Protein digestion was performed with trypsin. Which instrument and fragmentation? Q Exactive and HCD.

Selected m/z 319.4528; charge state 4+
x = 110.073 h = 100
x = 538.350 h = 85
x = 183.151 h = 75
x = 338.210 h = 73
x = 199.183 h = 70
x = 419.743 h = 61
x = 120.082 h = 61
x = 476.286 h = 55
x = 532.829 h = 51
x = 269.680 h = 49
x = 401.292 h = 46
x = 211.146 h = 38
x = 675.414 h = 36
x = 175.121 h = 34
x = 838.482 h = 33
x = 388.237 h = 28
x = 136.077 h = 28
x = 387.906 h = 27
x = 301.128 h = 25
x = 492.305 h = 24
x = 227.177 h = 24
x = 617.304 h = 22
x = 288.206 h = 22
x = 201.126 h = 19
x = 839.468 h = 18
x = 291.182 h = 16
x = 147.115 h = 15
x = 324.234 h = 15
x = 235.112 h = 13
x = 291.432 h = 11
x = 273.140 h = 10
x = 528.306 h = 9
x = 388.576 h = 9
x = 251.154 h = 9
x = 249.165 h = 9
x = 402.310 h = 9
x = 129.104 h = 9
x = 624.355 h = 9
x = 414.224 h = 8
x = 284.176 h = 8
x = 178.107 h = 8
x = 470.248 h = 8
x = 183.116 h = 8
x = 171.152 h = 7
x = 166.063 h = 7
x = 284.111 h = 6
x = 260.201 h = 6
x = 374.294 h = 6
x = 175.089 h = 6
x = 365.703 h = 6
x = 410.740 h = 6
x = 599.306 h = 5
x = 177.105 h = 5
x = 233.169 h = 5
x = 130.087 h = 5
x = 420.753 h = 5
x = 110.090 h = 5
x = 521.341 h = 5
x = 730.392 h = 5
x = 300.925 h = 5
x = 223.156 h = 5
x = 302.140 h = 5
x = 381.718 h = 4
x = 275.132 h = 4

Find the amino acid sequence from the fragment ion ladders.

Precursor at m/z 319.4528 and 4+, hence neutral mass 1273.782 Da.

The y-ion series, read from the C-terminus, with a start of 19.018 (water plus a proton):
y1 175.121: +156.103 = R
y2 288.206: +113.085 = L/I
y3 401.292: +113.086 = L/I
y4 538.350: +137.058 = H
y5 675.414: +137.064 = H
y6 838.482: +163.068 = Y
Last y ion to MH+: 436.31 = a gap, left open

b ladder, starting at 1.007 for a proton, read from the N-terminus:
b2 211.146: +210.139 = a gap (could be L/I + P, in either order)
b3 324.234: +113.088 = L/I

b 324.234 plus y 838.482 differs from the neutral mass plus two protons by 113.08 = L/I

Putting the steps together: {210.139}LLYHHLLR. This is not a full sequence. L is written for L/I.

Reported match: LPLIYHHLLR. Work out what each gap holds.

The gap of 210.139 is LP, calculated 210.137.
Whole peptide: calculated 1273.766 Da, measured 1273.782.

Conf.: 0.99
Explained peaks: {"110.073": "Imm-H", "136.077": "Imm-Y", "175.121": "y1", "183.151": "a2", "199.183": "internal LI-CO", "211.146": "b2", "223.156": "internal HL-CO", "227.177": "internal LI", "251.154": "internal HL", "269.680": "y4²⁺", "288.206": "y2", "291.182": "y9⁴⁺", "291.432": "y9⁴⁺+i", "324.234": "b3", "338.210": "y5²⁺", "387.906": "y9³⁺", "388.237": "y9³⁺+i", "401.292": "y3", "419.743": "y6²⁺", "476.286": "y7²⁺", "532.829": "y8²⁺", "538.350": "y4", "624.355": "internal PLIYH", "675.414": "y5", "838.482": "y6"}